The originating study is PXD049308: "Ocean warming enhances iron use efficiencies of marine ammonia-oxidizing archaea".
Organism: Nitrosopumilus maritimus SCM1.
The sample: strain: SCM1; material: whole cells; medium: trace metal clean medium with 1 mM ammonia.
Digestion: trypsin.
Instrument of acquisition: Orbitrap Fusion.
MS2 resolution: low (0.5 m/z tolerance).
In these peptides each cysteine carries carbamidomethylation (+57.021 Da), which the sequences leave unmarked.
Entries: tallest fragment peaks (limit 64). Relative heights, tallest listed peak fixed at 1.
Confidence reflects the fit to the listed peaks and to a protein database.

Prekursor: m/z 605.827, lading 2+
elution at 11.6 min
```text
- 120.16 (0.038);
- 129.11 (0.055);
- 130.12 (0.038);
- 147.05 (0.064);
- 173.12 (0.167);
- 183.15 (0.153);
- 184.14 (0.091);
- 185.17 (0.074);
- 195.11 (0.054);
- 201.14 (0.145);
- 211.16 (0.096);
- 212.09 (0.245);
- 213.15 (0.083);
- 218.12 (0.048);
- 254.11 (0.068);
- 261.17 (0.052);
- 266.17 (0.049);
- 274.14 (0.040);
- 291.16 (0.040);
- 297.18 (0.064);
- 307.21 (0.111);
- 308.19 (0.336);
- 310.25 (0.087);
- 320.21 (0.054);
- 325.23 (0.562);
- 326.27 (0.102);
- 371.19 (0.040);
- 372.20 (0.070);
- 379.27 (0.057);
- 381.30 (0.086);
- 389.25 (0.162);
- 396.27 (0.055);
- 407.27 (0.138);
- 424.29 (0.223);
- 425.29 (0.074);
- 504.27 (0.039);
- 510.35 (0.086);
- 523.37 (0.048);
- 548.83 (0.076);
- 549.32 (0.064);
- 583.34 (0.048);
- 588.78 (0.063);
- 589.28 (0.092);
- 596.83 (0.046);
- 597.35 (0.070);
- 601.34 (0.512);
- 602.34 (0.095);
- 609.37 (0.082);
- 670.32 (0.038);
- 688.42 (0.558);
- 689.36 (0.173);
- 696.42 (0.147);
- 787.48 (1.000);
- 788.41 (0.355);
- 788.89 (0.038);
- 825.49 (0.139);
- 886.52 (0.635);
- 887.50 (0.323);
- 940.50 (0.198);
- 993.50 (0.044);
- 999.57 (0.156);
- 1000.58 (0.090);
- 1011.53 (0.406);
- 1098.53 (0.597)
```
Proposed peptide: NPLVVSPDQGGK (prob. 99%)
Theoretical neutral mass: 1209.6354 Da | Bonds covered: 10 of 11 | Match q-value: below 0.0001 | From protein: Ribose-phosphate pyrophosphokinase (Nmar_1774, A9A3X0) | Organism: Nitrosopumilus maritimus | Measured neutral mass: 1209.639 Da
Annotation: 147.05 is y1; 261.17 is y3; 389.25 is y4; 504.27 is y5; 601.34 is y6; 688.42 is y7; 787.48 is y8; 886.52 is y9; 999.57 is y10; 548.83 is y11++; 212.09 is b2; 325.23 is b3; 424.29 is b4; 523.37 is b5; 129.11 is y1-H2O; 371.19 is y4-H2O; 372.20 is y4-NH3; 583.34 is y6-H2O; 670.32 is y7-H2O; 195.11 is b2-NH3; 307.21 is b3-H2O; 308.19 is b3-NH3; 407.27 is b4-NH3; 297.18 is a3; 396.27 is a4; 596.83 is prec-H2O++; 425.29 is b4 isotope; 602.34 is y6 isotope; 689.36 is y7 isotope; 788.41 is y8 isotope; 887.50 is y9 isotope; 1000.58 is y10 isotope